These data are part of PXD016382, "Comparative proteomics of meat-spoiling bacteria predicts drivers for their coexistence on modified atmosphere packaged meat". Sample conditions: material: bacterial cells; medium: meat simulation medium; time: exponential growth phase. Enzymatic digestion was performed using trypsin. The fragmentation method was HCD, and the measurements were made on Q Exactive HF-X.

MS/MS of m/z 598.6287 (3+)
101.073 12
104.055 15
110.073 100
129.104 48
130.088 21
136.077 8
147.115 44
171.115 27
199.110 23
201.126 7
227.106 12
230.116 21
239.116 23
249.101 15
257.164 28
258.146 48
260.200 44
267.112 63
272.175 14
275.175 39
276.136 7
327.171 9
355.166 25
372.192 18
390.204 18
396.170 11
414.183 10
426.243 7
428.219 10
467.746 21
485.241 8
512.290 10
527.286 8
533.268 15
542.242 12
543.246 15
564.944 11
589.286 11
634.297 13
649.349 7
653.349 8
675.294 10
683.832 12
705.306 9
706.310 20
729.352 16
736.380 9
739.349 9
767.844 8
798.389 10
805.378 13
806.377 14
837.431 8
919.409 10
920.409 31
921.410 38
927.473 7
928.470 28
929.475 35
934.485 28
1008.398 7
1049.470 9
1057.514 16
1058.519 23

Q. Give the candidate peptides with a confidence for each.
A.
1. TPTQVSDMPTSHHDLK (0.99)

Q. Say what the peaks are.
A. y(1)+ (147.115), y(2)+ (260.200), y(4)+ (512.290), y(5)+ (649.349), y(6)+ (736.380), y(7)+ (837.431), y(8)+ (934.485), y(8)++ (467.746), y(9)++ (533.268), y(11)++ (634.297), y(12)++ (683.832), y(14)++ (798.389), y(15)+++ (564.944), b(2)+ (199.110), b(4)+ (428.219), b(5)+ (527.286), b(7)+ (729.352), b(14)++ (767.844), y(1)-H2O+ (129.104), y(1)-NH3+ (130.088), y(13)-NH3++ (739.349), a(2)+ (171.115), internal PTQ (327.171), internal PTQV (426.243), internal PTSHHD (675.294), imm. Q (101.073), imm. M (104.055), imm. H (110.073)
Likely co-fragmented peptide: HEFQYVDQK, 2+, precursor 597.29. Ions: b(2)+ (267.112), y(2)+ (275.175), y(3)+ (390.204), b(3)+ (414.183), b(4)+ (542.242), b(5)+ (705.306), b(7)+ (919.409), y(7)+ (927.473)